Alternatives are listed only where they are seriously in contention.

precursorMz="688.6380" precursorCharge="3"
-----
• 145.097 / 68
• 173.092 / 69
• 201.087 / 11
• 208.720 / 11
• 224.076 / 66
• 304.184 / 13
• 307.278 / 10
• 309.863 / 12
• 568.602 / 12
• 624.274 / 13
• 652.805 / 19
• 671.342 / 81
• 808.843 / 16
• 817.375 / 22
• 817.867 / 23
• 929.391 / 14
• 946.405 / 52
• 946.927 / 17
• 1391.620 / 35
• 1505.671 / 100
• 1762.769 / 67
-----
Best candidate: TAEEQNSASNERESNNQR (0.90)
Modified residues: none; Molecular formula: C77H126N30O37; Calculated mass: 2062.8900 Da; Matched intensity: 63%; Cleavages seen: 6 of 17; Neutral mass: 2062.892 Da; Residues the ladder does not order: T1-A2, A8-R18
Annotated peaks:
-----
• 145.097 / 68 (a2)
• 173.092 / 69 (b2)
• 201.087 / 11 (int(AE))
• 208.720 / 11 (?)
• 224.076 / 66 (?)
• 304.184 / 13 (?)
• 307.278 / 10 (?)
• 309.863 / 12 (?)
• 568.602 / 12 (?)
• 624.274 / 13 (?)
• 652.805 / 19 (y11++)
• 671.342 / 81 (?)
• 808.843 / 16 (y14-NH3++)
• 817.375 / 22 (y14++)
• 817.867 / 23 (?)
• 929.391 / 14 (?)
• 946.405 / 52 (y16++)
• 946.927 / 17 (?)
• 1391.620 / 35 (y12)
• 1505.671 / 100 (y13)
• 1762.769 / 67 (y15)
-----

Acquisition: The study covers Chlamydomonas reinhardtii and Saccharomyces cerevisiae. Experimental condition: material: cell lysate; medium: full medium with 2% glucose; extract: GFP-Trap co-immunoprecipitation, on-bead tryptic digest. The digest was prepared with trypsin. Tandem mass spectra were obtained on Q Exactive HF. These are deconvoluted peaks, so an ion of higher charge, the precursor included, can appear at its 1+ m/z.